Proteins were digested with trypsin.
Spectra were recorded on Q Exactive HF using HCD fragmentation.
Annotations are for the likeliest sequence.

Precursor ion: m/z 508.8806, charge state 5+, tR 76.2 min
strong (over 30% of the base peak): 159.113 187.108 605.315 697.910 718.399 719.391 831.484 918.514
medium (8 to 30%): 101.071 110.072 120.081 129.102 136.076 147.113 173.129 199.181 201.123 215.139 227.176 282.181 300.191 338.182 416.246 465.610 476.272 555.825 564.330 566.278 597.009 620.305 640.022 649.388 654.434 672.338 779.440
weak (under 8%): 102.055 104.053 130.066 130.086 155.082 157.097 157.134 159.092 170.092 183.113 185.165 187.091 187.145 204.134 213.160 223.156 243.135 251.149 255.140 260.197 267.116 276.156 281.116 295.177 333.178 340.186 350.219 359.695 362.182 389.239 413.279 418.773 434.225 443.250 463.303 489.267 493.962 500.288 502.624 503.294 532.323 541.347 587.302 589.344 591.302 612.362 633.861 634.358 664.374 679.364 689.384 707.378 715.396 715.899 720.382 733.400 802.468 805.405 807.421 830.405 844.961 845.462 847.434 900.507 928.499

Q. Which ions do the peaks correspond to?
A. 147.11 = y1 +K, 260.20 = y2 +L, 389.24 = y3 +E, 564.33 = y9 2+, 649.39 = y11 2+ +GL, 697.91 = y12 2+ +P, 465.61 = y12 3+, 779.44 = y13 2+ +Y, 844.96 = y14 2+ +M, 251.15 = b2 +HI, 350.22 = b3 +V, 463.30 = b4 +L, 664.37 = b7 +SGG, 129.10 = y1-H2O, 130.09 = y1-NH3, 612.36 = y10-NH3 2+, 532.32 = b5-H2O, 589.34 = b6-H2O, 295.18 = b6-H2O 2+, 733.40 = b8-H2O, 223.16 = a2, 102.06 = imm(E), 104.05 = imm(M), 110.07 = imm(H), 136.08 = imm(Y), 845.46 = y14 2+ 13C

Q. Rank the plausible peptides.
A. HIVLSGGSTMYPGLPSRLERELK (confidence 99%)
Likely also present: VSILESLEK [z=2] - 187.11 = b2, 276.16 = y2, 300.19 = b3, 413.28 = b4, 476.27 = y4, 605.32 = y5, 718.40 = y6, 831.48 = y7, 918.51 = y8